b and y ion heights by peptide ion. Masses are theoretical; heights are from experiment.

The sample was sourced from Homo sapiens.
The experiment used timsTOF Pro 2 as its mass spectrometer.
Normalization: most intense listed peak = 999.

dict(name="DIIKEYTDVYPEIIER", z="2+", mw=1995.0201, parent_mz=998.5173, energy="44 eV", peaks=[(229.118, 999, "b2"), (470.297, 999, "b4"), (599.340, 162, "b5"), (659.372, 191, "y5"), (756.425, 705, "y6"), (863.451, 147, "b7"), (919.488, 411, "y7"), (1018.557, 147, "y8"), (1133.584, 764, "y9"), (1234.631, 162, "y10"), (1240.610, 353, "b10"), (1397.695, 309, "y11"), (1526.737, 367, "y12")])

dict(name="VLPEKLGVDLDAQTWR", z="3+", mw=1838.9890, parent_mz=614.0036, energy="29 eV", peaks=[(361.198, 397, "y2"), (369.231, 735, "b7^2+"), (388.688, 867, "y6^2+"), (462.246, 455, "y3"), (567.350, 632, "b5"), (590.305, 617, "y4"), (661.342, 896, "y5"), (701.378, 808, "y12^2+"), (737.456, 470, "b7"), (740.406, 147, "b14^2+"), (765.899, 338, "y13^2+"), (776.369, 646, "y6"), (814.426, 999, "y14^2+"), (889.453, 646, "y7"), (1004.480, 176, "y8"), (1103.548, 147, "y9"), (1160.569, 309, "y10"), (1273.654, 147, "y11")])

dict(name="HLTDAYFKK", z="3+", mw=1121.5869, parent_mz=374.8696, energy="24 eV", peaks=[(251.150, 450, "b2"), (275.208, 359, "y2"), (293.173, 255, "y4^2+"), (352.198, 72, "b3"), (422.276, 78, "y3"), (467.225, 398, "b4"), (538.262, 999, "b5"), (585.340, 248, "y4"), (656.377, 157, "y5"), (701.325, 144, "b6"), (872.451, 215, "y7")])

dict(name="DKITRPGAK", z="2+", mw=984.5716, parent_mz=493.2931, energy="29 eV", peaks=[(244.129, 210, "b2"), (275.171, 64, "y3"), (357.213, 210, "b3"), (372.224, 262, "y4"), (458.261, 129, "b4"), (528.325, 179, "y5"), (614.362, 250, "b5"), (629.373, 687, "y6"), (742.457, 999, "y7"), (839.473, 102, "b8")])

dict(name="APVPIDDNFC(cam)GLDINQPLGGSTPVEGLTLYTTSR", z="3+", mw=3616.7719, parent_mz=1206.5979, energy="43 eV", peaks=[(268.166, 143, "b3"), (363.199, 130, "y3"), (464.246, 999, "y4"), (627.310, 337, "y5"), (668.859, 156, "y12^2+"), (708.356, 298, "b7"), (719.383, 285, "y13^2+"), (740.394, 324, "y6"), (819.920, 311, "y16^2+"), (822.399, 130, "b8"), (841.441, 571, "y7"), (924.989, 506, "y18^2+"), (954.525, 130, "y8"), (969.468, 753, "b9"), (989.018, 649, "y19^2+"), (1011.547, 804, "y9"), (1046.039, 753, "y20^2+"), (1102.582, 285, "y21^2+"), (1129.498, 337, "b10"), (1140.589, 130, "y10"), (1160.095, 130, "y22^2+"), (1245.148, 519, "y24^2+"), (1299.604, 869, "b12"), (1336.711, 921, "y12"), (1414.631, 143, "b13"), (1437.758, 298, "y13"), (1524.790, 130, "y14"), (1527.715, 285, "b14"), (1638.833, 143, "y16"), (1641.758, 558, "b15")])

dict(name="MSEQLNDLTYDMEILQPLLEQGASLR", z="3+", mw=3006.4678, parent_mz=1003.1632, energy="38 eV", peaks=[(288.203, 209, "y2"), (375.235, 201, "y3"), (446.272, 380, "y4"), (476.181, 217, "b4"), (493.785, 480, "y9^2+"), (503.294, 441, "y5"), (542.311, 999, "y10^2+"), (589.265, 279, "b5"), (606.341, 395, "y11^2+"), (631.352, 596, "y6"), (662.883, 372, "y12^2+"), (703.308, 263, "b6"), (760.395, 318, "y7"), (818.335, 364, "b7"), (873.479, 372, "y8"), (931.419, 643, "b8"), (1032.467, 480, "b9"), (1039.035, 426, "y18^2+"), (1083.616, 945, "y10"), (1195.530, 194, "b10"), (1210.112, 503, "y21^2+"), (1211.674, 387, "y11"), (1310.557, 85, "b11"), (1324.758, 248, "y12"), (1441.597, 77, "b12"), (1570.640, 349, "b13"), (1683.724, 170, "b14")])

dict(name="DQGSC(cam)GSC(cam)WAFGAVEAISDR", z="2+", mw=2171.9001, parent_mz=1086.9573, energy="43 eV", peaks=[(377.178, 753, "y3"), (490.262, 999, "y4"), (548.177, 657, "b5"), (561.299, 835, "y5"), (605.198, 274, "b6"), (690.342, 588, "y6"), (692.230, 780, "b7"), (789.410, 876, "y7"), (852.261, 205, "b8"), (860.447, 315, "y8"), (917.469, 137, "y9"), (1038.340, 274, "b9"), (1064.537, 575, "y10"), (1109.378, 150, "b10"), (1135.574, 616, "y11"), (1256.446, 301, "b11"), (1321.654, 698, "y12"), (1384.505, 137, "b13"), (1481.684, 547, "y13"), (1483.573, 287, "b14"), (1625.738, 807, "y15")])

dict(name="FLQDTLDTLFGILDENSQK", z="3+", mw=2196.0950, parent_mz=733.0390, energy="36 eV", peaks=[(275.171, 164, "y2"), (476.246, 360, "y4"), (575.791, 999, "y10^2+"), (605.289, 982, "y5"), (605.293, 410, "b5"), (718.377, 655, "b6"), (720.316, 737, "y6"), (833.400, 180, "y7"), (833.404, 753, "b7"), (946.484, 786, "y8"), (1003.505, 180, "y9"), (1251.626, 966, "b11")])

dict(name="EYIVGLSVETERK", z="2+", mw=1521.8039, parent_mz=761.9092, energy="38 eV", peaks=[(293.113, 999, "b2"), (303.214, 144, "y2"), (406.197, 470, "b3"), (505.266, 457, "b4"), (533.304, 895, "y4"), (562.287, 320, "b5"), (662.347, 327, "y5"), (675.371, 398, "b6"), (761.415, 444, "y6"), (762.403, 561, "b7"), (848.447, 464, "y7"), (961.531, 215, "y8"), (1018.553, 548, "y9"), (1117.621, 327, "y10"), (1230.705, 294, "y11")])

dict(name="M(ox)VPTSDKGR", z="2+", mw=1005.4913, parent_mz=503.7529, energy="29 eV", peaks=[(360.235, 515, "y3"), (475.262, 500, "y4"), (562.294, 530, "y5"), (663.342, 999, "y6"), (760.395, 939, "y7")])

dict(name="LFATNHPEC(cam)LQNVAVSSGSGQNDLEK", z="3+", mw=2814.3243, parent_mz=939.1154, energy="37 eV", peaks=[(261.160, 282, "b2"), (389.239, 666, "y3"), (433.245, 101, "b4"), (504.266, 353, "y4"), (535.740, 999, "b9^2+"), (561.257, 626, "y11^2+"), (592.282, 787, "b10^2+"), (610.791, 262, "y12^2+"), (618.309, 515, "y5"), (656.311, 908, "b11^2+"), (684.346, 242, "b6"), (713.333, 515, "b12^2+"), (746.368, 262, "y6"), (762.867, 666, "b13^2+"), (798.385, 797, "b14^2+"), (803.389, 252, "y7"), (847.920, 515, "b15^2+"), (873.437, 757, "y17^2+"), (890.421, 555, "y8"), (891.436, 121, "b16^2+"), (947.443, 111, "y9"), (963.462, 262, "b18^2+"), (1006.978, 515, "b19^2+"), (1034.475, 787, "y10"), (1035.489, 242, "b20^2+"), (1066.500, 424, "y20^2+"), (1070.472, 293, "b9"), (1121.507, 777, "y11"), (1183.556, 293, "b10"), (1220.575, 464, "y12"), (1278.093, 363, "y24^2+"), (1291.612, 252, "y13"), (1311.615, 111, "b11"), (1425.658, 131, "b12")])